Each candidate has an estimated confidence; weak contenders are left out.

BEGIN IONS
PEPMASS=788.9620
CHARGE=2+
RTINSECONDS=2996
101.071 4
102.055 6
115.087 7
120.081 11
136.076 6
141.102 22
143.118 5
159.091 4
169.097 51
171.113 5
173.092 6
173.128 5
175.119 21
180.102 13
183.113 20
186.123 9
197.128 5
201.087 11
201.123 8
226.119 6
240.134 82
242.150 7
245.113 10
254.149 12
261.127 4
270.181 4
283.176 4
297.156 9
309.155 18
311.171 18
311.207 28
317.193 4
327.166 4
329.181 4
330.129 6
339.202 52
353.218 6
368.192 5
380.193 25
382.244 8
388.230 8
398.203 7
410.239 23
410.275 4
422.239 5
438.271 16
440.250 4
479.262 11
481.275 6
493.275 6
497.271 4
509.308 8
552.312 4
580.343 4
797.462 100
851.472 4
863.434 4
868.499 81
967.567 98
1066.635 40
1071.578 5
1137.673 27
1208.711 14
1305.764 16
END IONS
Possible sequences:
- LSAPAAVVAPQAIAAAR	99%
Calculated monoisotopic mass: 1575.9097 Da
Precursor mass error: -0.1 ppm
Bonds covered: 11 of 16
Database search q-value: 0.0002
Protein: Branched-chain amino-acid ABC transport system periplasmic binding protein (SEA0029, Q935X0)
Protein's organism: Synechococcus elongatus
Precursor neutral mass: 1575.909 Da
Order taken from the database: L1-S2, P10-I13
Matched peaks: 101.071 imm(Q); 141.102 AP-28 internal; 143.118 AV-28 internal; 169.097 AP internal; 171.113 AV internal; 173.128 a2; 175.119 y1; 183.113 b2-18; 201.123 b2; 226.119 PQ internal; 240.134 APA internal; 242.150 AAV internal; 254.149 b3-18; 270.181 AVV internal; 297.156 APQ internal; 311.171 APAA internal; 317.193 y3; 327.166 SAPA internal; 339.202 PAAV internal; 368.192 APQA internal; 388.230 y4; 410.239 PQAI internal; 422.239 b5-18; 438.271 PAAVV internal; 440.250 b5; 481.275 PQAIA internal; 493.275 b6-18; 509.308 PAAVVA internal; 552.312 PQAIAA internal; 797.462 y8; 851.472 y9-17; 868.499 y9; 967.567 y10; 1066.635 y11; 1137.673 y12; 1208.711 y13; 1305.764 y14

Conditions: The sample originates from Synechococcus elongatus PCC 7942 = FACHB-805. Sample details: strain: PCC 7942; material: isolated thylakoid membranes; genotype: wild type; medium: BG11; treatment: growth light (40 µmol photons m-2 s-1); time: 14 days. The proteins underwent trypsin digestion. Analysis was carried out on Q Exactive.